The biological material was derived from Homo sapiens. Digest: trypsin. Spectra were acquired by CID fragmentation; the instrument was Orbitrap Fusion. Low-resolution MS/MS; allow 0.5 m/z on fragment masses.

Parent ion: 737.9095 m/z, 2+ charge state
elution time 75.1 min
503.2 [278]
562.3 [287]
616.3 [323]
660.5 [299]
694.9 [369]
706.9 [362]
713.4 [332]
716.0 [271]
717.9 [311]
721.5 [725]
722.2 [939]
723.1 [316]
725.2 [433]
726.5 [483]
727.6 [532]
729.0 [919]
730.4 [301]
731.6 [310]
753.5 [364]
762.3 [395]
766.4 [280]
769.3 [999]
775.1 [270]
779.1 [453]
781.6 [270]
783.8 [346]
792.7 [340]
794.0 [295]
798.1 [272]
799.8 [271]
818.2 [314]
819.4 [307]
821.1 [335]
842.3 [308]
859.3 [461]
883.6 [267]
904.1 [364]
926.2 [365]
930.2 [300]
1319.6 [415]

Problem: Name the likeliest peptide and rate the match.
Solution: [TMT6plex]-SWIHC[Carbamidomethyl]WK[TMT6plex] (confidence 90%)

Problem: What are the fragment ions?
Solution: 722.2 y3+, 729.0 precursor-H2O++, 859.3 y4+, 753.5 b4+, 616.3 b3+, 723.1 y3+ 13C, 562.3 y2+, 503.2 b2+

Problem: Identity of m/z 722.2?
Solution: Identity of m/z 722.2: y3+ - the last 3 residues (CWK), charge 1+.

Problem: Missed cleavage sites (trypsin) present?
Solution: None.